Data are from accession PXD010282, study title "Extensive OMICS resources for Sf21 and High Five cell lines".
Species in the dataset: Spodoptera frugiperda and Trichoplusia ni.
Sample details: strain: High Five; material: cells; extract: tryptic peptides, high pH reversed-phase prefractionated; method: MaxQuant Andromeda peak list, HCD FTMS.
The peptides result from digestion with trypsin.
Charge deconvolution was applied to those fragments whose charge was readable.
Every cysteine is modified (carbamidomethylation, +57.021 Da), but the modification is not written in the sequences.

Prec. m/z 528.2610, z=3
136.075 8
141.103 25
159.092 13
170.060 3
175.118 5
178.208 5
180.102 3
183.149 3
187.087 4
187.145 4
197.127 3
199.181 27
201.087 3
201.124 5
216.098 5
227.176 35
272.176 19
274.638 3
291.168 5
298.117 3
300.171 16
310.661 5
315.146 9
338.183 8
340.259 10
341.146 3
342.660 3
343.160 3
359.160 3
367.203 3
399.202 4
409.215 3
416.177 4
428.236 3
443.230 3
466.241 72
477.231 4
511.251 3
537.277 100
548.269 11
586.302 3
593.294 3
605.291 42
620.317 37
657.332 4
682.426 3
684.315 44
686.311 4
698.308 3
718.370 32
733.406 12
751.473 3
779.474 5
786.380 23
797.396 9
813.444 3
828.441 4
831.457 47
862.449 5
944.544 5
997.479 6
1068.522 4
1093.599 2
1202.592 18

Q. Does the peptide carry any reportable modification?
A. Yes, it bears oxidation on M9.

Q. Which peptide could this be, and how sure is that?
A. IWQSAAELM[Oxidation]AGAYR
Confidence: very strong, 99%
Also possible: -

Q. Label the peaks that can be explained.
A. 175.118 (y1); 338.183 (y2); 409.215 (y3); 466.241 (y4); 537.277 (y5); 684.315 (y6); 342.660 (y6(2+)); 797.396 (y7); 399.202 (y7(2+)); 997.479 (y9); 1068.522 (y10); 300.171 (b2); 428.236 (b3); 586.302 (b5); 657.332 (b6); 786.380 (b7); 620.317 (y6-CH4SO); 310.661 (y6-CH4SO(2+)); 367.203 (y7-CH4SO(2+)); 272.176 (a2); 201.087 (int(AE)); 216.098 (int(QS)); 315.146 (int(WQ)); 136.075 (imm Y); 159.092 (imm W)